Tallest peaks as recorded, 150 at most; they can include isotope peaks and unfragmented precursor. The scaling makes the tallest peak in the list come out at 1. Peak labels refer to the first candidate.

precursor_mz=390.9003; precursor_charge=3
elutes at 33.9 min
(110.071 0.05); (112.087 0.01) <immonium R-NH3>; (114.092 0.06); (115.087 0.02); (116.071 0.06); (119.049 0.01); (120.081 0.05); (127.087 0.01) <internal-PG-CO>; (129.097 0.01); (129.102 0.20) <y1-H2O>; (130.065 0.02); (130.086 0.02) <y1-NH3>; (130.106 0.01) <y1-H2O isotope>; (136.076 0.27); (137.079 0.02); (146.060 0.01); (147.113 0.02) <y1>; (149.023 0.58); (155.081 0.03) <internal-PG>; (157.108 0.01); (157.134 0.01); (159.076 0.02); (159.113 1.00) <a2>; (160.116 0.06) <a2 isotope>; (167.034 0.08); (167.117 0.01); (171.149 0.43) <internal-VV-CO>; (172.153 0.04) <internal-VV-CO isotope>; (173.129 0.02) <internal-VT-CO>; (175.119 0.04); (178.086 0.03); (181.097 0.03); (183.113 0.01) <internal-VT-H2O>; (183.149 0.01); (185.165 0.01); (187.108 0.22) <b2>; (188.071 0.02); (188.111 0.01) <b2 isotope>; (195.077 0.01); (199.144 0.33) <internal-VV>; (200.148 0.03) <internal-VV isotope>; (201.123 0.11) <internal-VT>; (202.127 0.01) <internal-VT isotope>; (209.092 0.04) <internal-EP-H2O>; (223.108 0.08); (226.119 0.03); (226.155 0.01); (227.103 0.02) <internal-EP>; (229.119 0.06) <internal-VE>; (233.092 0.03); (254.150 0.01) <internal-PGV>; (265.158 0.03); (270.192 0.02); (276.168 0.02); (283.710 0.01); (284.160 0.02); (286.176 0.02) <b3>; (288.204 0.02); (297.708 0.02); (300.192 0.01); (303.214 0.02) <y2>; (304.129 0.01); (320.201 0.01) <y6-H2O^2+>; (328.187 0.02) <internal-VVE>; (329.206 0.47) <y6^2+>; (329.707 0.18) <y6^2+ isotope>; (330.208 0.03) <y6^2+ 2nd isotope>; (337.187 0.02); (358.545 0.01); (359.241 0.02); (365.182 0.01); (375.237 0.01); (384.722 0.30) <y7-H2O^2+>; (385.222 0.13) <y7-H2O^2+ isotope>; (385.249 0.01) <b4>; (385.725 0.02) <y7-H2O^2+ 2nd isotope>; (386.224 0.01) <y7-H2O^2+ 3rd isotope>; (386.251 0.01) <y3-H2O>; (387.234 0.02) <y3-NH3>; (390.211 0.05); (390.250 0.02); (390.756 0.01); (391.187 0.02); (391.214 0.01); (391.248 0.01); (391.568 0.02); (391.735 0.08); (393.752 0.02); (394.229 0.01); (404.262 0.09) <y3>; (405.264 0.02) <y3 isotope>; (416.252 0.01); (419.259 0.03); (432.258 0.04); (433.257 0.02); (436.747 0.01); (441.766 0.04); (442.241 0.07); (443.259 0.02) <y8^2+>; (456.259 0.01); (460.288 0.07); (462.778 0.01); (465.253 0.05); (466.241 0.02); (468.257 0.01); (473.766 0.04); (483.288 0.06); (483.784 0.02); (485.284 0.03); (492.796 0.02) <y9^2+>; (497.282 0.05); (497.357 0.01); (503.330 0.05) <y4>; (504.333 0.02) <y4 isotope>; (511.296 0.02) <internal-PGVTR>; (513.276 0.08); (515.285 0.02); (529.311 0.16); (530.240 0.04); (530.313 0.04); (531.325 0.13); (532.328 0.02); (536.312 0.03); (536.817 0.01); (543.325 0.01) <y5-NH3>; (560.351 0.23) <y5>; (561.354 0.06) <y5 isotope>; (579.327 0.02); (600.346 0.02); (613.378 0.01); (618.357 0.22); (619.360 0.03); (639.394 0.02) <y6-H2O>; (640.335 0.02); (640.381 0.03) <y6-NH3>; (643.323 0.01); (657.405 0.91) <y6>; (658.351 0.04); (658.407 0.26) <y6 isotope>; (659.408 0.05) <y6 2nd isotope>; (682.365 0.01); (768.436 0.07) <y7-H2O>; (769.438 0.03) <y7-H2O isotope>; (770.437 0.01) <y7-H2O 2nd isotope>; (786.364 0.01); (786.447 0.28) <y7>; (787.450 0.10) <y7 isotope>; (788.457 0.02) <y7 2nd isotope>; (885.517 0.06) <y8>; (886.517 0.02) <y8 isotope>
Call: SVVVEPGVTRK
Conf.: near certain
Other possibilities: nothing close
Mods: none
Elemental formula: C51H91N15O16
Monoisotopic mass: 1169.6768 Da
Precursor error: +1.9 ppm
Matched intensity: 64%
Backbone bonds with an ion: 9 of 10
Source protein: Probable D-lactate dehydrogenase, mitochondrial (LDHD, Q86WU2)
Position in protein: 131-141
Protein's organism: Homo sapiens

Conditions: Organism of origin: Homo sapiens. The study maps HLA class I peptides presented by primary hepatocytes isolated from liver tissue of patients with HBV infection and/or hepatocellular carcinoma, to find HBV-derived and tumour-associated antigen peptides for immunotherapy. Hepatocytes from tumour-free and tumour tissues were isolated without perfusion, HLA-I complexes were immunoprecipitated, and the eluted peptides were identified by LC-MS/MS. Sample details: extract: HLA-I bound peptides (immunoprecipitation). The spectra come from peptides that were not subjected to protease digestion. MS instrument: Orbitrap Fusion Lumos | fragmentation: HCD.